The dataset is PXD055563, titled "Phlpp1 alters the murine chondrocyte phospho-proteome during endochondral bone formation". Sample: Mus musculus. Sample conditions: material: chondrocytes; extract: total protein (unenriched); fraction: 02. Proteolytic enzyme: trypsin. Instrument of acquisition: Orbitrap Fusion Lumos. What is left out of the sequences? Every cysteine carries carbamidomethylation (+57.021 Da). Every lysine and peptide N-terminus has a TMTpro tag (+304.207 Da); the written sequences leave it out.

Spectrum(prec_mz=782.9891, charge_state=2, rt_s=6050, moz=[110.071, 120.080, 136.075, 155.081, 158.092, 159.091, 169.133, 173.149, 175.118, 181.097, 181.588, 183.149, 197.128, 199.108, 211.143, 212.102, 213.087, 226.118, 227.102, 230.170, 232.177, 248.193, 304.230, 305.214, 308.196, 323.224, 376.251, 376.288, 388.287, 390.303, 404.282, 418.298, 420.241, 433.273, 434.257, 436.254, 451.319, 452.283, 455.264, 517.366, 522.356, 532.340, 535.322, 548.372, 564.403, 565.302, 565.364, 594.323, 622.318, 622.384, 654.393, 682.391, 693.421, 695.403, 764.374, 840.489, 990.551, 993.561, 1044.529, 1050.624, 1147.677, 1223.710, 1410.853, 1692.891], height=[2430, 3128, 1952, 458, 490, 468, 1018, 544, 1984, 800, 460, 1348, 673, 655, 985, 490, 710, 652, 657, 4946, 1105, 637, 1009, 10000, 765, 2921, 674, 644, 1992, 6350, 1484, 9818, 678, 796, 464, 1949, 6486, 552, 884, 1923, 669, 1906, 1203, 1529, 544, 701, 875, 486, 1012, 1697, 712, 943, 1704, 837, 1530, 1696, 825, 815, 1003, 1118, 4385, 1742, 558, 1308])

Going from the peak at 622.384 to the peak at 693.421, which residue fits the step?
The residue mass of alanine (A) is 71.037, which matches the gap of 71.037.

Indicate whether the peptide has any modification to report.
The answer is no.

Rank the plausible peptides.
LPPIFAGNK, probability 0.99

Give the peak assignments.
- 305.214: cleaved tag
- 418.298: b1
- 451.319: y1
- 390.303: a1
- 1147.677: y8
- 120.080: immonium F
- 693.421: y4
- 622.384: y3
- 840.489: y5
- 1050.624: y7
- 455.264: int. PPIF
- 565.364: y2
- 308.196: int. PPI